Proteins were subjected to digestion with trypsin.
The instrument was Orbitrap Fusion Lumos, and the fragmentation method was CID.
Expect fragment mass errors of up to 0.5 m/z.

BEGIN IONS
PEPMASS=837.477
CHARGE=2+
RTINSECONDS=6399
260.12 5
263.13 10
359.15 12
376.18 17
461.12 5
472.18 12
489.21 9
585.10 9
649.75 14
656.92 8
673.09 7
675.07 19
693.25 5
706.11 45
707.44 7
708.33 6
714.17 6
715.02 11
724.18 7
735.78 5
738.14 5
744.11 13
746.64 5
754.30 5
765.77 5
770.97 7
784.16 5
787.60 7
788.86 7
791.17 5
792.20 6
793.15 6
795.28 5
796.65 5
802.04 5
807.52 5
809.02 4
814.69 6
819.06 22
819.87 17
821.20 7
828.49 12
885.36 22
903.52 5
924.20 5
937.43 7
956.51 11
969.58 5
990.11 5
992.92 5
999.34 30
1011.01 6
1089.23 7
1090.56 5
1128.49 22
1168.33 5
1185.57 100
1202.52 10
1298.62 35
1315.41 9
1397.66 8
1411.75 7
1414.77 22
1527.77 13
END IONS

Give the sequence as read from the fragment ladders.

The precursor ion (m/z 837.477, charge 2+) has a neutral mass of 1672.939 Da.

With water plus a proton (19.018) as the starting point, the y ladder from the C-terminus reads:
y2 260.12: +241.10 = a gap that could be K/Q + L/I
y3 359.15: +99.03 = V
y4 472.18: +113.03 = L/I
y5 585.10: +112.92 = L/I
y ion 885.36: +300.26 = a gap that could be H + Y, or N + W
y ion 999.34: +113.98 = N
y ion 1128.49: +129.15 = E
y ion 1185.57: +57.08 = G
y ion 1298.62: +113.05 = L/I
y ion 1411.75: +113.13 = L/I
What is left from the last y ion to MH+: 262.20 = a gap that could be D + F, or D + M(+15.99), or M + M, or V + Y

b series (read from the N-terminus; start 1.007, a proton):
b2 263.13: +262.12 = a gap that could be D + F, or D + M(+15.99), or M + M, or V + Y
b3 376.18: +113.05 = L/I
b4 489.21: +113.03 = L/I
b ion 675.07: +185.86 = a gap that could be W, or A + D, or E + G, or S + V
b ion 1089.23: +414.16 = a gap that could be C(+125.05) + W
b ion 1202.52: +113.29 = L/I
b ion 1315.41: +112.89 = L/I
b ion 1414.77: +99.36 = V
b ion 1527.77: +113.00 = L/I
(MH+ - H2O) less the final b ion: 128.17 = K/Q

So far the sequence reads [262.12 Da]LLGEN[300.26 Da]LLVL(K/Q), with masses in place of the unread parts. L = Leu or Ile.

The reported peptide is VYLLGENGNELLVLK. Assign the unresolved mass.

Gap 262.12 -> VY (262.132)
Gap 300.26 -> GNE (300.107)
Peptide mass: 1672.940 Da (calculated).

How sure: 99%
Peak annotations: y2 at 260.12, b2 at 263.13, y3 at 359.15, b3 at 376.18, a4 at 461.12, y4 at 472.18, b4 at 489.21, y5 at 585.10, y12++ at 649.75, b6 at 675.07, y13++ at 706.11, y8 at 885.36, y9 at 999.34, b10 at 1089.23, y10 at 1128.49, y11 at 1185.57, b11 at 1202.52, y12 at 1298.62, b12 at 1315.41, b13-NH3 at 1397.66, y13 at 1411.75, b13 at 1414.77, b14 at 1527.77